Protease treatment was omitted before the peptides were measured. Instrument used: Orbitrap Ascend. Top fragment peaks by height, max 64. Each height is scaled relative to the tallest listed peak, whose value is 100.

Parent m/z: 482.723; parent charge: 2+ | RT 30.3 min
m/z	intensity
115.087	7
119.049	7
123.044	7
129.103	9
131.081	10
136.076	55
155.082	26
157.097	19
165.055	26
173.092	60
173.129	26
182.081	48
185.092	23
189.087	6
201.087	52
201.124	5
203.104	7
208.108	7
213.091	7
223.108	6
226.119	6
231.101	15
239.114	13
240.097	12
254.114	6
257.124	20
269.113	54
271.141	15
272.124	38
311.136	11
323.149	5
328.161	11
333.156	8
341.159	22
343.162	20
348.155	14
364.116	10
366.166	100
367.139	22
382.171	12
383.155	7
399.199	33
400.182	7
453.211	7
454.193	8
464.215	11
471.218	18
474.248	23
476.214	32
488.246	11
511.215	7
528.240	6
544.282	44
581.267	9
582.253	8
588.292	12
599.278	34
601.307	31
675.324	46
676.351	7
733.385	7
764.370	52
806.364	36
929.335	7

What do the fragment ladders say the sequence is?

For precursor m/z 482.723 and charge 2+: neutral mass 963.431 Da.

The y ions, taken from the C-terminus, build up from water plus a proton (19.018):
y1 182.081: +163.063 = Y
y2 269.113: +87.032 = S
y3 366.166: +97.053 = P
What remains between the final y ion and the whole peptide (MH+)? 598.27 = an unread stretch

The b series is read from the N-terminus and starts from a proton (1.007):
b2 201.087: +200.080 = a gap (could be A + E, or C + P, in either order)
b3 272.124: +71.037 = A
b4 343.162: +71.038 = A
b5 471.218: +128.056 = Q
b6 599.278: +128.060 = Q
Remainder from the last b ion to MH+ minus water: 347.15 = an unread stretch

From these steps alone: [200.080 Da]AAQQPSY.

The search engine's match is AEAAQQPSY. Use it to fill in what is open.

200.080 Da is AE, whose residues add up to 200.080.
The peptide's calculated mass is 963.430 Da.

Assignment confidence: confident, 99%
What each peak is:
136.076: imm(Y)
157.097: int PS-28
173.092: a2
182.081: y1
185.092: int PS
201.087: b2
226.119: int QP
254.114: b3-18
257.124: int QQ
269.113: y2
271.141: int AAQ
272.124: b3
328.161: int AQQ
343.162: b4
348.155: y3-18
366.166: y3
399.199: int AAQQ
400.182: int EAAQ
453.211: b5-18
454.193: b5-17
471.218: b5
476.214: y4-18
581.267: b6-18
582.253: b6-17
599.278: b6